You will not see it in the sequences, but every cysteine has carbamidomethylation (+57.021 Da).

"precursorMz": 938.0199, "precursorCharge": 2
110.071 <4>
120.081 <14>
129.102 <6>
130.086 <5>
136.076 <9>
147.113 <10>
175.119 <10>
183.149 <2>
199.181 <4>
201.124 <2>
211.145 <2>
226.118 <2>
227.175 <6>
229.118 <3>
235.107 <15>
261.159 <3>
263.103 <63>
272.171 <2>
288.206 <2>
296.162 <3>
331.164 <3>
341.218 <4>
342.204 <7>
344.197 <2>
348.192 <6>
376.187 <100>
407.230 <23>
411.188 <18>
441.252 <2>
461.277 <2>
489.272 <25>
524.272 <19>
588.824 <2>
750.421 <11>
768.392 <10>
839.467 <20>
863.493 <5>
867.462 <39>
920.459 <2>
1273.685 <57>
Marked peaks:
147.113,y1
407.230,y3
750.421,y6
588.824,y10(2+)
1273.685,y11
263.103,b2
376.187,b3
489.272,b4
129.102,y1-H2O
130.086,y1-NH3
235.107,a2
348.192,a3
461.277,a4
183.149,int IP-CO
199.181,int IL-CO
201.124,int DL-CO
211.145,int IP
227.175,int IL
229.118,int DL
261.159,int FI
296.162,int PPT
344.197,int PFV
411.188,int PPTD
441.252,int PFVP
524.272,int PPTDL
120.081,imm(F)
136.076,imm(Y)
Candidate sequences:
1) DFILIPPTDLPFVPYK: 0.99
Elemental formula: C94H139N17O23
Error: +1.2 ppm
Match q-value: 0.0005
Precursor neutral mass: 1874.025 Da

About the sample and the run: Species listed for the study: Spodoptera frugiperda and Trichoplusia ni. Recorded for this sample: strain: Sf21; material: cells; extract: tryptic peptides, high pH reversed-phase prefractionated; method: MaxQuant Andromeda peak list, HCD FTMS. The proteins were cleaved with trypsin. Where isotope peaks gave a fragment's charge, it was converted to its singly charged m/z.